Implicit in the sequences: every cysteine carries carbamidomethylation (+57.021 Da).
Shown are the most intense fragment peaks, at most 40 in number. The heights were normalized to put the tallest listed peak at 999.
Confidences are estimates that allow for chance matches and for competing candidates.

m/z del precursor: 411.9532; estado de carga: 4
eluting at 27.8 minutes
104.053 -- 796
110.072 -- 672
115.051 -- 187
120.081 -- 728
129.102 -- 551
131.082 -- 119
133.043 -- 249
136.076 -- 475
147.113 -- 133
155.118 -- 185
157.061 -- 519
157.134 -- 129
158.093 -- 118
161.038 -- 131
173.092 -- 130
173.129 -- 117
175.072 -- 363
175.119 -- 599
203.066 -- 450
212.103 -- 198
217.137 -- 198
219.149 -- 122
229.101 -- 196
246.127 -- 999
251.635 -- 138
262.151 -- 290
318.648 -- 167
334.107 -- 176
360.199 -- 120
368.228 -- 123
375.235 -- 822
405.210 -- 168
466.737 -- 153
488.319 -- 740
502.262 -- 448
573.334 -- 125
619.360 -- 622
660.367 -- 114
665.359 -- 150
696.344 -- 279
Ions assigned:
mz,ion
175.119,y1
405.210,y3
502.262,y4
251.635,y4(2+)
696.344,y6
466.737,y8(2+)
158.093,y1-NH3
133.043,a1
246.127,a2
110.072,Imm-H
Suggested sequence: CLPNLDHVGHPTER
Confidence: highly likely
Modifications: only the fixed ones; Elemental formula: C69H109N23O22S; Calculated mass: 1643.7838 Da; Mass error: -0.1 ppm; Backbone bonds with an ion: 5 of 13; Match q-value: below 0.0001; Organism: Homo sapiens; Measured neutral mass: 1643.784 Da; Order not fixed by the main ion series: C1-D6, H7-V8, G9-H10, T12-E13

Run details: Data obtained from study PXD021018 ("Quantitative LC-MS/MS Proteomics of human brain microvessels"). Source organism: Homo sapiens. Experimental condition: material: brain microvessels; extract: tryptic peptides (FASP). Proteins were proteolysed with trypsin. Instrument: Q Exactive HF (fragmentation by HCD).